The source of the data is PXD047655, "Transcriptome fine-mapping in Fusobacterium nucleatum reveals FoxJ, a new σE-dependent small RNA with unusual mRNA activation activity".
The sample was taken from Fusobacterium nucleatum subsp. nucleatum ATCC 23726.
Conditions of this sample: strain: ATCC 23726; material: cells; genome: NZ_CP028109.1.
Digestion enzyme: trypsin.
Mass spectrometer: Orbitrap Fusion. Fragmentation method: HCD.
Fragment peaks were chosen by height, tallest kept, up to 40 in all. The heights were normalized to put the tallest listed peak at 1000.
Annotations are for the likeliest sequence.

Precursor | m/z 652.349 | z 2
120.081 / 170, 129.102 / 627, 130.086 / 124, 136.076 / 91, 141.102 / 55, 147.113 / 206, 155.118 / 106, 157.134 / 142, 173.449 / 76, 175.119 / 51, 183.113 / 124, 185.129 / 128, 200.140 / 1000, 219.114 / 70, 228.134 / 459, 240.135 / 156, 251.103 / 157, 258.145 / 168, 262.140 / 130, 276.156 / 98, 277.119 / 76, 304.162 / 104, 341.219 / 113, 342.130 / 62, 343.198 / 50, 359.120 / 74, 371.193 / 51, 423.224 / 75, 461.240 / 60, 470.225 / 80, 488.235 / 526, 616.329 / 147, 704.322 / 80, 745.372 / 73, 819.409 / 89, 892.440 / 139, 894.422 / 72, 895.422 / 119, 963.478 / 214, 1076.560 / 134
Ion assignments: 147.113 = y1+, 262.140 = y2+, 488.235 = y4+, 616.329 = y5+, 745.372 = y6+, 892.440 = y7+, 963.478 = y8+, 1076.560 = y9+, 228.134 = b2+, 341.219 = b3+, 129.102 = y1-H2O+, 130.086 = y1-NH3+, 470.225 = y4-H2O+, 200.140 = a2+, 157.134 = int. IA-CO, 185.129 = int. IA, 219.114 = int. AF, 240.135 = int. EK-H2O, 258.145 = int. EK, 277.119 = int. FE, 342.130 = int. PED, 461.240 = int. IAFE, 120.081 = imm F
Candidate: NIIAFEKPEDK (almost certain)
Mods: none; Elemental formula: C59H94N14O19; Calculated mass: 1302.6820 Da; Bonds covered: 8 of 10; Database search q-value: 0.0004; From protein: Permease, YjgP/YjgQ family (HMPREF0397_0166, D5RAD1); Protein positions: 172-182; Protein's organism: Fusobacterium nucleatum